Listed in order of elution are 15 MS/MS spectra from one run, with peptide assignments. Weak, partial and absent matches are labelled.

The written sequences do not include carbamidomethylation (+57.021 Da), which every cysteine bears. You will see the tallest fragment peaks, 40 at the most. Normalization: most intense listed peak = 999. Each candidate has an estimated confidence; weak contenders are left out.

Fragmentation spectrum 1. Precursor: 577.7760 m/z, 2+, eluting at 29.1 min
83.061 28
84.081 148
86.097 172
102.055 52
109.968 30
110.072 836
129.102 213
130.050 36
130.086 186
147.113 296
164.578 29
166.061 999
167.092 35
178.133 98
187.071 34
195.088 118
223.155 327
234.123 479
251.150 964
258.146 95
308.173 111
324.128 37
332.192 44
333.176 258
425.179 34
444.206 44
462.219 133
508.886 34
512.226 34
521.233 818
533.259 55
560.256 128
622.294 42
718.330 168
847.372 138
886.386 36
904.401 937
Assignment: IHGEGGAAEGEK [99%]
Theoretical neutral mass: 1153.5364 Da
Identified fragments: immonium K-NH3 = 84.081 | immonium L/I = 86.097 | immonium E = 102.055 | immonium H = 110.072 | y1-H2O = 129.102 | y1-NH3 = 130.086 | y1 = 147.113 | internal HG-CO = 167.092 | internal GE = 187.071 | internal HG = 195.088 | a2 = 223.155 | b2 = 251.150 | y2-H2O = 258.146 | b3 = 308.173 | internal HGE = 324.128 | y3 = 333.176 | y4-H2O = 444.206 | y4 = 462.219 | y11-H2O^2 = 512.226 | y11^2 = 521.233 | y5 = 533.259 | b7 = 622.294 | y8 = 718.330 | y9 = 847.372 | y10-H2O = 886.386 | y10 = 904.401

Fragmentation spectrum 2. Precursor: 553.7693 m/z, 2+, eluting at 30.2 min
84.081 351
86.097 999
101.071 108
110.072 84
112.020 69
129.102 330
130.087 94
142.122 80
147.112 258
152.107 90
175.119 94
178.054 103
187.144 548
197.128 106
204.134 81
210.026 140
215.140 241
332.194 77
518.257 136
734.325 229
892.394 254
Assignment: LTSASEGEQGK [99%]
Theoretical neutral mass: 1105.5251 Da
Identified fragments: immonium K-NH3 = 84.081 | immonium L/I = 86.097 | immonium Q = 101.071 | y1-H2O = 129.102 | y1-NH3 = 130.087 | y1 = 147.112 | a2 = 187.144 | b2-H2O = 197.128 | y2 = 204.134 | b2 = 215.140 | y3 = 332.194 | y5 = 518.257 | y7 = 734.325 | y9 = 892.394

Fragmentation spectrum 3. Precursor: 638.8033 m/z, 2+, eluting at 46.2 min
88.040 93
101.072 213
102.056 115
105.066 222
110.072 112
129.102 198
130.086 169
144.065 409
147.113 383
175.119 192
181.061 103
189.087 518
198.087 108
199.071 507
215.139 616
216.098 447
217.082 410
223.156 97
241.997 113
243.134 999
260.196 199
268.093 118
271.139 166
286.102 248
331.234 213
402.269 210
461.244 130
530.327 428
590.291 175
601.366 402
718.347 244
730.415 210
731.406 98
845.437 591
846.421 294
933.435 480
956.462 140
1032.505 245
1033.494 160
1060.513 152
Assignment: DTSQDEAGAAAIK [99%]
Theoretical neutral mass: 1275.5943 Da
Identified fragments: a1 = 88.040 | immonium Q = 101.072 | immonium E = 102.056 | y1-H2O = 129.102 | y1-NH3 = 130.086 | y1 = 147.113 | a2 = 189.087 | internal SQ-H2O = 198.087 | b2-H2O = 199.071 | internal SQ = 216.098 | b2 = 217.082 | y2 = 260.196 | internal AGAA = 271.139 | b3-H2O = 286.102 | y3 = 331.234 | y4 = 402.269 | y6 = 530.327 | y7 = 601.366 | y8 = 730.415 | y9 = 845.437 | y10-NH3 = 956.462 | y11 = 1060.513
Another precursor seems to contribute: LEVSQQEANTR (2+, m/z 637.82): y1 = 175.119 | b2 = 243.134 | y4 = 461.244 | y5 = 590.291 | y6 = 718.347 | y8 = 933.435 | y9 = 1032.505

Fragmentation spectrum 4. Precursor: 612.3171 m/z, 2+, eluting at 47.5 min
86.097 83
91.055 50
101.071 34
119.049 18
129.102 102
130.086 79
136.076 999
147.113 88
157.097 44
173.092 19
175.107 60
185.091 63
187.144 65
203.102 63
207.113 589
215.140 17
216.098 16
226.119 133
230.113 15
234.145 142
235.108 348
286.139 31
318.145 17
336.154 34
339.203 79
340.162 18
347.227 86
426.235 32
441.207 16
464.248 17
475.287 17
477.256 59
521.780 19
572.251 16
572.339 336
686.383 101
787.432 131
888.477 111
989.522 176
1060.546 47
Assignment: YATTTNPQLSK [99%]
Theoretical neutral mass: 1222.6194 Da
Identified fragments: immonium L/I = 86.097 | immonium Q = 101.071 | y1-H2O = 129.102 | y1-NH3 = 130.086 | immonium Y = 136.076 | y1 = 147.113 | internal AT = 173.092 | internal TT-CO = 175.107 | internal TT-H2O = 185.091 | internal TT = 203.102 | a2 = 207.113 | internal TN = 216.098 | internal PQ = 226.119 | y2 = 234.145 | b2 = 235.108 | b3-H2O = 318.145 | b3 = 336.154 | internal PQL = 339.203 | internal NPQ = 340.162 | y3 = 347.227 | internal PQLS = 426.235 | internal TNPQ = 441.207 | y4 = 475.287 | y10-H2O^2 = 521.780 | y5 = 572.339 | y6 = 686.383 | y7 = 787.432 | y8 = 888.477 | y9 = 989.522

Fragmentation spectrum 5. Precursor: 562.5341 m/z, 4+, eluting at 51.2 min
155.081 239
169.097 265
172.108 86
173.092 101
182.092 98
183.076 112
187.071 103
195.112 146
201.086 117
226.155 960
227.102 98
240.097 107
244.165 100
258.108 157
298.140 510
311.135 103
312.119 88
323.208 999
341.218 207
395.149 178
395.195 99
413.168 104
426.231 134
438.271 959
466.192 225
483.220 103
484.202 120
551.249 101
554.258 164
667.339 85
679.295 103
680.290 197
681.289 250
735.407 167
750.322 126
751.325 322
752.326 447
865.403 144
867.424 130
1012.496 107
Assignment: QAETAAKEEEKPAEPAEPPKP [60%]; or other [40%]
Identified fragments: a2 = 172.108 | b2-H2O = 182.092 | b2-NH3 = 183.076 | y2-H2O = 226.155 | y2 = 244.165 | internal PAE = 298.140 | b3-H2O = 311.135 | b3-NH3 = 312.119 | y3-H2O = 323.208 | y3 = 341.218 | internal PAEP = 395.195 | b4-NH3 = 413.168 | internal EKPA = 426.231 | y4 = 438.271 | b5-H2O = 483.220 | b5-NH3 = 484.202 | b6-H2O = 554.258 | y7 = 735.407

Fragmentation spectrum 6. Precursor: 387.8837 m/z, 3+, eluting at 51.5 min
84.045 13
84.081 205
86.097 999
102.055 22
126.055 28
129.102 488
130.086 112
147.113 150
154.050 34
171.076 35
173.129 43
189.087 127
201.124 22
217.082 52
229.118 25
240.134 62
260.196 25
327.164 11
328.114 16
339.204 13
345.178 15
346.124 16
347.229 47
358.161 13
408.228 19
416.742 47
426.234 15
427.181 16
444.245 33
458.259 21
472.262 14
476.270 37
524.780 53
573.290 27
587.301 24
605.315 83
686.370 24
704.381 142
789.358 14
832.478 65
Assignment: ISEKVEESIK [99%]
Theoretical neutral mass: 1160.6289 Da
Identified fragments: immonium E-H2O = 84.045 | immonium K-NH3 = 84.081 | immonium L/I = 86.097 | immonium E = 102.055 | y1-H2O = 129.102 | y1-NH3 = 130.086 | y1 = 147.113 | a2 = 173.129 | internal SE-CO = 189.087 | b2 = 201.124 | internal SE = 217.082 | internal VE = 229.118 | y2 = 260.196 | internal SEK-H2O = 327.164 | internal EES-H2O = 328.114 | internal SEK = 345.178 | internal EES = 346.124 | y3 = 347.229 | internal VEE = 358.161 | y7-NH3^2 = 408.228 | y7^2 = 416.742 | internal SEKV = 444.245 | b4 = 458.259 | y8-H2O^2 = 472.262 | y4 = 476.270 | y9^2 = 524.780 | y5-H2O = 587.301 | y5 = 605.315 | b6 = 686.370 | y6 = 704.381 | y7 = 832.478

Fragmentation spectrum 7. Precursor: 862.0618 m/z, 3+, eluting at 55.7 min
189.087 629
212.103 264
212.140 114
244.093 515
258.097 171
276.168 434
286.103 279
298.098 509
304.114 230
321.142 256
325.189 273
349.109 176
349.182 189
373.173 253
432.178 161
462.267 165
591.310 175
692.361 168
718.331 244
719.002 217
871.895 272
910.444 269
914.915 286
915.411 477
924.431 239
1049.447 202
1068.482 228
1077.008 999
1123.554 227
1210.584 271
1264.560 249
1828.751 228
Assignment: STDQPNLSNSSNESSTDKTELSSR [90%]
Theoretical neutral mass: 2583.1532 Da
Identified fragments: b2 = 189.087 | internal PN = 212.103 | internal DQ = 244.093 | b3-H2O = 286.103 | b3 = 304.114 | internal PNL = 325.189 | y3 = 349.182 | b4 = 432.178 | y4 = 462.267 | y5 = 591.310 | y6 = 692.361 | y13-H2O^2 = 718.331 | y17^2 = 914.915 | y17^2 iso1 = 915.411 | y20-NH3^2 = 1068.482 | y20^2 = 1077.008 | y10 = 1123.554 | y11 = 1210.584

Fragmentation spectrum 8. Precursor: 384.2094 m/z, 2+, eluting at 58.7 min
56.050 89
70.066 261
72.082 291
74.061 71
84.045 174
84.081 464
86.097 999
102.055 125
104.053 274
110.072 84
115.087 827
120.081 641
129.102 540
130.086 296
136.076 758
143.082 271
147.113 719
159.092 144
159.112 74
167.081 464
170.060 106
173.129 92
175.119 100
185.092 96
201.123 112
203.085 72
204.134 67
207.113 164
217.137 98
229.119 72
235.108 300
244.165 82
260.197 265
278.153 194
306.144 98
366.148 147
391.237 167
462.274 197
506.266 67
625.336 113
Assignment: AAYAMLK [98%]
Theoretical neutral mass: 766.4047 Da
Identified fragments: immonium K-NH3 = 84.081 | immonium L/I = 86.097 | immonium M = 104.053 | a2 = 115.087 | y1-H2O = 129.102 | y1-NH3 = 130.086 | immonium Y = 136.076 | b2 = 143.082 | y1 = 147.113 | internal AM = 203.085 | internal AY-CO = 207.113 | internal AY = 235.108 | y2 = 260.197 | a3 = 278.153 | b3 = 306.144 | internal YAM = 366.148 | y3 = 391.237 | y4 = 462.274 | y5 = 625.336

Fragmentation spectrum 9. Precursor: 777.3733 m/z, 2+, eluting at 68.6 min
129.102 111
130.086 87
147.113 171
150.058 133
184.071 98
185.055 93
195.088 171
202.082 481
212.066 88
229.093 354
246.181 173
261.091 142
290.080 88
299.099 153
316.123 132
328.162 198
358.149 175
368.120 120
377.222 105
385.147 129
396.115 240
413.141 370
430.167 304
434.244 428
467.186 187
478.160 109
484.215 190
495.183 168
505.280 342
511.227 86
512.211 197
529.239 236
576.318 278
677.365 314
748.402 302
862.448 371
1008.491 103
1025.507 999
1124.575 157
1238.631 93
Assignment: SNNNVYNATAAGMVK [99%]
Theoretical neutral mass: 1552.7304 Da
Identified fragments: y1-H2O = 129.102 | y1-NH3 = 130.086 | y1 = 147.113 | b2-H2O = 184.071 | b2-NH3 = 185.055 | b2 = 202.082 | internal NN = 229.093 | y2 = 246.181 | b3-NH3 = 299.099 | b3 = 316.123 | internal NNV = 328.162 | y3 = 377.222 | b4-NH3 = 413.141 | b4 = 430.167 | y4 = 434.244 | y5 = 505.280 | b5-H2O = 511.227 | b5-NH3 = 512.211 | b5 = 529.239 | y6 = 576.318 | y7 = 677.365 | y8 = 748.402 | y9 = 862.448 | y10-NH3 = 1008.491 | y10 = 1025.507 | y11 = 1124.575 | y12 = 1238.631

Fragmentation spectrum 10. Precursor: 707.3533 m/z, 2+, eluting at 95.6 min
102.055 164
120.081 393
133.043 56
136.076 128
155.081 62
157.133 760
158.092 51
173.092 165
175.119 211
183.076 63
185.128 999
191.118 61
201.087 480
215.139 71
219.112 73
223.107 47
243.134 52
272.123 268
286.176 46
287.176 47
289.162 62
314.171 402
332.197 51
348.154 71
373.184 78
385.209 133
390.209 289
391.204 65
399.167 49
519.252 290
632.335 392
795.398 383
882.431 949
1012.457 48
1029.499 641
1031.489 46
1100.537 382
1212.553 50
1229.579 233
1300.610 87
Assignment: LAEAFSYLETNR [99%]
Theoretical neutral mass: 1412.6936 Da
Identified fragments: immonium E = 102.055 | immonium F = 120.081 | immonium Y = 136.076 | a2 = 157.133 | y1-NH3 = 158.092 | internal AE-CO = 173.092 | y1 = 175.119 | internal AE-H2O = 183.076 | b2 = 185.128 | internal AF-CO = 191.118 | internal AE = 201.087 | internal LE-CO = 215.139 | internal AF = 219.112 | internal LE = 243.134 | internal AEA = 272.123 | a3 = 286.176 | y2 = 289.162 | b3 = 314.171 | internal EAF = 348.154 | y3-NH3 = 373.184 | b4 = 385.209 | y3 = 390.209 | y4 = 519.252 | y5 = 632.335 | y6 = 795.398 | y7 = 882.431 | y8 = 1029.499 | y9 = 1100.537 | y10-NH3 = 1212.553 | y10 = 1229.579 | y11 = 1300.610

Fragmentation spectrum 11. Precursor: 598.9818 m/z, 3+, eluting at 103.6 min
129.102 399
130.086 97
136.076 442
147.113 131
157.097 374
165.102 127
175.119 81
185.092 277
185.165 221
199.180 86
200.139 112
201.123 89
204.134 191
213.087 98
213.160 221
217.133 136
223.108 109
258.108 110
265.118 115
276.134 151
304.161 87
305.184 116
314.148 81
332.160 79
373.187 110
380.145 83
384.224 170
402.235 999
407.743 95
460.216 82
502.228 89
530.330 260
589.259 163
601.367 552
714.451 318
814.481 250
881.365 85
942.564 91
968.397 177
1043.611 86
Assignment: SPFQEYTDLLAKPTGK [99%]
Theoretical neutral mass: 1793.9200 Da
Identified fragments: y1-H2O = 129.102 | y1-NH3 = 130.086 | immonium Y = 136.076 | y1 = 147.113 | a2 = 157.097 | b2 = 185.092 | internal AK = 200.139 | y2 = 204.134 | internal QE = 258.108 | internal YT = 265.118 | internal FQ = 276.134 | y3 = 305.184 | b3-H2O = 314.148 | b3 = 332.160 | internal PFQ = 373.187 | internal YTD = 380.145 | y4-H2O = 384.224 | y4 = 402.235 | b4 = 460.216 | internal PFQE = 502.228 | y5 = 530.330 | b5 = 589.259 | y6 = 601.367 | y7 = 714.451 | y9 = 942.564 | b8 = 968.397 | y10 = 1043.611

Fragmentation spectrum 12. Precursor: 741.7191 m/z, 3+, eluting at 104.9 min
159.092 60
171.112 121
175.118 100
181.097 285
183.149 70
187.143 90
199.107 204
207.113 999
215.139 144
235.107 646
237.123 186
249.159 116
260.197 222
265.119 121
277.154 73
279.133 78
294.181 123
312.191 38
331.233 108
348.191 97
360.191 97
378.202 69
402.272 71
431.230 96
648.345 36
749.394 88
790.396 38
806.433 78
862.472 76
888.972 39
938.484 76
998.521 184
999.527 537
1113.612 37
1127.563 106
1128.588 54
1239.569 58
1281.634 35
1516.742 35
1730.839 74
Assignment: AYLTYLNTRPPSWEEAAIK [90%]
Theoretical neutral mass: 2222.1372 Da
Identified fragments: immonium W = 159.092 | internal LT-CO = 187.143 | a2 = 207.113 | internal LT = 215.139 | b2 = 235.107 | internal TY-CO = 237.123 | internal YL-CO = 249.159 | y2 = 260.197 | internal TY = 265.119 | internal YL = 277.154 | y3 = 331.233 | b3 = 348.191 | internal YLT-H2O = 360.191 | internal YLT = 378.202 | y4 = 402.272 | b4-H2O = 431.230 | y14^2 = 806.433 | y16^2 = 938.484 | y10 = 1127.563

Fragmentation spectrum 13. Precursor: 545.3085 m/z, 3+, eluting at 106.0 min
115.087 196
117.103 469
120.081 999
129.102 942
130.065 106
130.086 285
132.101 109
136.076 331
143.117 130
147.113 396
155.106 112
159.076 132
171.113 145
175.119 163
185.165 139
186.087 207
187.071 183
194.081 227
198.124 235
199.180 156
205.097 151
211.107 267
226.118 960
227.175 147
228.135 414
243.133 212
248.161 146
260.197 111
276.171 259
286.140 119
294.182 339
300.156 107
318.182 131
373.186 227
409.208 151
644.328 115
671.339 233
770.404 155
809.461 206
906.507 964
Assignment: VQPQFKPPFLGFTK [90%]
Theoretical neutral mass: 1632.9028 Da
Identified fragments: immonium F = 120.081 | y1-H2O = 129.102 | y1-NH3 = 130.086 | y1 = 147.113 | b2-NH3 = 211.107 | b2 = 228.135 | y2 = 248.161 | internal FLG = 318.182 | internal PQF = 373.186 | y7 = 809.461 | y8 = 906.507

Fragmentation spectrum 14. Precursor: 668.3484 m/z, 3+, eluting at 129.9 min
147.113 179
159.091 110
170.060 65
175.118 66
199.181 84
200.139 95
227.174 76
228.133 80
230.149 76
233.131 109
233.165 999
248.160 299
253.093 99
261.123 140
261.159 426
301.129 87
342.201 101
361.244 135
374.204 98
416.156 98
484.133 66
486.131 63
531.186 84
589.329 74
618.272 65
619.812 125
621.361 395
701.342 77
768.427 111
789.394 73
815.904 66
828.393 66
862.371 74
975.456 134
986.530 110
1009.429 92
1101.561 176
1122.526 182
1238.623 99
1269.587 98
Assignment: LFILDYHDAFFPYLTK [99%]
Theoretical neutral mass: 2002.0240 Da
Identified fragments: y1 = 147.113 | internal IL-CO = 199.181 | internal IL = 227.174 | y2-H2O = 230.149 | a2 = 233.165 | y2 = 248.160 | internal HD = 253.093 | internal PY = 261.123 | b2 = 261.159 | internal YH = 301.129 | internal ILD = 342.201 | y3 = 361.244 | internal PYL = 374.204 | internal DYH = 416.156 | internal DYHD = 531.186 | y10^2 = 619.812 | y5 = 621.361 | y11^2 = 701.342 | y6 = 768.427 | y8 = 986.530 | y9 = 1101.561 | y10 = 1238.623

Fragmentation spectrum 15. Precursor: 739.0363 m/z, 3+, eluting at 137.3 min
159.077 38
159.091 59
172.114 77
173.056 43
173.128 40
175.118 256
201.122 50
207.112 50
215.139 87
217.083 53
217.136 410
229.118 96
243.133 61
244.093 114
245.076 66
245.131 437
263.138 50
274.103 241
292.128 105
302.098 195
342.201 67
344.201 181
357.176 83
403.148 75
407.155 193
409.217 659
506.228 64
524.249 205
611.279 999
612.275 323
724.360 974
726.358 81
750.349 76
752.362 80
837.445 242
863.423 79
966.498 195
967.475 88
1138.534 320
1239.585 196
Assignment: MLVYQDLLTGDELLSDSFR [99%]
Theoretical neutral mass: 2214.0878 Da
Identified fragments: internal TG = 159.077 | internal GD = 173.056 | internal LS-CO = 173.128 | y1 = 175.118 | internal LS = 201.122 | internal LT = 215.139 | internal DE-CO = 217.083 | a2 = 217.136 | internal DL = 229.118 | internal EL = 243.133 | internal QD = 244.093 | internal DE = 245.076 | b2 = 245.131 | internal VY = 263.138 | internal TGD = 274.103 | internal YQ = 292.128 | internal GDE = 302.098 | internal DLL = 342.201 | b3 = 344.201 | internal QDL = 357.176 | internal TGDE = 403.148 | internal YQD = 407.155 | y3 = 409.217 | y4-H2O = 506.228 | y4 = 524.249 | y5 = 611.279 | y6 = 724.360 | b6 = 750.349 | y7 = 837.445 | b7 = 863.423 | y8 = 966.498 | y10 = 1138.534 | y11 = 1239.585

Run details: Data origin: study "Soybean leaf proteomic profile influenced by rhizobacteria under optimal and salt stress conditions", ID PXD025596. Sample species: Glycine max. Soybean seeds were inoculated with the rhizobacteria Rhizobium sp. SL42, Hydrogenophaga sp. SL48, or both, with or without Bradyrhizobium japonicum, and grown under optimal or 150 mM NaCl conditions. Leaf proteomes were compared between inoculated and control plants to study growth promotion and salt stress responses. Conditions of this sample: material: leaf; setting: growth chamber, vermiculite; time: 28 days after planting. Proteins were digested with trypsin. Acquired on Q Exactive HF.